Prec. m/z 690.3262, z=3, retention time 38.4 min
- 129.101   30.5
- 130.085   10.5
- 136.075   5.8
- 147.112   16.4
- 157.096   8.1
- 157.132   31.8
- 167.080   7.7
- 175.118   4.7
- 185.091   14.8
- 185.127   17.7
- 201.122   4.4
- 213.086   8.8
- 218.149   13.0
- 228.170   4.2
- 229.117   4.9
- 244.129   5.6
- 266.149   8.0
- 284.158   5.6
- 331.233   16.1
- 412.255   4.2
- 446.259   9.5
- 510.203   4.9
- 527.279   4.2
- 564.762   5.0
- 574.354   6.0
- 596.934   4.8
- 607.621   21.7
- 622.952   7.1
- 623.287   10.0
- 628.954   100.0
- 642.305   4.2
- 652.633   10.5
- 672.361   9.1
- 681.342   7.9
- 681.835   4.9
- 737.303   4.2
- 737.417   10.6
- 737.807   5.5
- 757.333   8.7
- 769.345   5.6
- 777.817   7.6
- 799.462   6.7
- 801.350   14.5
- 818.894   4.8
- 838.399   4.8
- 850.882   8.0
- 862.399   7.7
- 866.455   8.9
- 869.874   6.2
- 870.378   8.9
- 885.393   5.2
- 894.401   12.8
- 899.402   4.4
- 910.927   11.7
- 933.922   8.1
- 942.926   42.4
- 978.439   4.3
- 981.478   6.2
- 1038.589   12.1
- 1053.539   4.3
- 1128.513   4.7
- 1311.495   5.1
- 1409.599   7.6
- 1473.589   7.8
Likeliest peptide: IAPSVKDDDM(+15.99)DEYKDLAK 0.99
PTMs: oxidation on M10; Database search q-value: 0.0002; Measured neutral mass: 2067.957 Da; Order not fixed by the main ion series: none
Identified fragments: y_1-18 = 129.10, y_1-17 = 130.09, Y immonium = 136.08, y_1 = 147.11, PS-28 internal = 157.10, a_2 = 157.13, PS-18 internal = 167.08, PS internal = 185.09, b_2 = 185.13, y_2-17 = 201.12, y_2 = 218.15, VK internal = 228.17, DL internal = 229.12, KD internal = 244.13, PSV-18 internal = 266.15, PSV internal = 284.16, y_3 = 331.23, PSVK internal = 412.26, y_4 = 446.26, PSVKD internal = 527.28, y_9^2+ = 564.76, y_5 = 574.35, y_16^3+ = 628.95, PSVKDD internal = 642.31, y_17^3+ = 652.63, y_12^2+ = 737.30, y_6 = 737.42, y_12^2+ M+1 = 737.81, y_13^2+ = 801.35, y_14^2+ = 850.88, y_15-64^2+ = 862.40, y_7 = 866.46, b_15^2+ = 869.87, b_15^2+ M+1 = 870.38, y_15-18^2+ = 885.39, y_15^2+ = 894.40, y_16-64^2+ = 910.93, y_16-18^2+ = 933.92, y_16^2+ = 942.93, y_17^2+ = 978.44, y_8 = 981.48, y_9 = 1128.51, y_12-64 = 1409.60, y_12 = 1473.59

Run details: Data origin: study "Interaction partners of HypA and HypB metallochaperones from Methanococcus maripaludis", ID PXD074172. Source organism: Methanococcus maripaludis. Strep-tagged bait proteins purified on Strep-Tactin resin; bait-containing fractions combined and processed (some as gel bands); LC-MS/MS on Orbitrap Fusion Lumos. The protease here was trypsin. The data come from Orbitrap Fusion Lumos.